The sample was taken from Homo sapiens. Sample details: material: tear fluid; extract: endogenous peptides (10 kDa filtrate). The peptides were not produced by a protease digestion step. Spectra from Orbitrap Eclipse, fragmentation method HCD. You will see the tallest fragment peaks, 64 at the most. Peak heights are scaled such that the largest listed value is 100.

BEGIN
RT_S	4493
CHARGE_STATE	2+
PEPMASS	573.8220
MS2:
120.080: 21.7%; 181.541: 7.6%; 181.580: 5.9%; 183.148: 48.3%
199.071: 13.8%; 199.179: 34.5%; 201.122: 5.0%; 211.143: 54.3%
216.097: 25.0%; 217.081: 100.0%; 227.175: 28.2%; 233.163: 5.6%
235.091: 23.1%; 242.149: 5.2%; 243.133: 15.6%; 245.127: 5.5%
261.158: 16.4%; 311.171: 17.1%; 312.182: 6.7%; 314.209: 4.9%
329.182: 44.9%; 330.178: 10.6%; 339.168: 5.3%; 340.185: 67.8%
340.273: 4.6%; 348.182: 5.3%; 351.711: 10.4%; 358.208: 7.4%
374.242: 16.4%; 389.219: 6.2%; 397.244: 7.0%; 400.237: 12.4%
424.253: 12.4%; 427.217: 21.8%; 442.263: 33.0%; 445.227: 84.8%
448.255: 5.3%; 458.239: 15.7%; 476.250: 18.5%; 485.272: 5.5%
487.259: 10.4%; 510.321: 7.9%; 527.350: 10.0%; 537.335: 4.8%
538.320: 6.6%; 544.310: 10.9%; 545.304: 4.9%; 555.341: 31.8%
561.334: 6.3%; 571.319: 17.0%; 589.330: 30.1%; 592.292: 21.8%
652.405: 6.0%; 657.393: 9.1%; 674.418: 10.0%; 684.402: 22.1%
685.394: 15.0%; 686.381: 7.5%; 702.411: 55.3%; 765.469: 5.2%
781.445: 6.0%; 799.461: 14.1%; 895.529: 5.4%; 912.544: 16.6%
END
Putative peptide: ILSQLFPLES (prob. 99%)
Chemical formula: C54H87N11O16; Mass error: -3.3 ppm; Backbone bonds with an ion: 7 of 9; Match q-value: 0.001; Protein match: Opiorphin prepropeptide (OPRPN, Q99935); Precursor neutral mass: 1145.629 Da; Stretches of unproven order: E9-S10
Explained peaks: 120.080 -> F immonium, 183.148 -> int. PL-28, 199.179 -> a_2, 201.122 -> int. LS, 211.143 -> int. PL, 216.097 -> int. SQ, 217.081 -> y_2-18, 227.175 -> b_2, 233.163 -> int. LF-28, 235.091 -> y_2, 242.149 -> int. QL, 243.133 -> int. LE, 245.127 -> int. FP, 261.158 -> int. LF, 311.171 -> int. LSQ-18, 314.209 -> b_3, 329.182 -> int. LSQ, 340.185 -> int. PLE, 348.182 -> y_3, 358.208 -> int. LFP, 424.253 -> b_4-18, 427.217 -> y_4-18, 442.263 -> b_4, 445.227 -> y_4, 476.250 -> int. SQLF, 527.350 -> a_5, 537.335 -> b_5-18, 538.320 -> b_5-17, 555.341 -> b_5, 592.292 -> y_5, 674.418 -> a_6, 684.402 -> b_6-18, 685.394 -> b_6-17, 702.411 -> b_6, 781.445 -> b_7-18, 799.461 -> b_7, 895.529 -> b_8-17, 912.544 -> b_8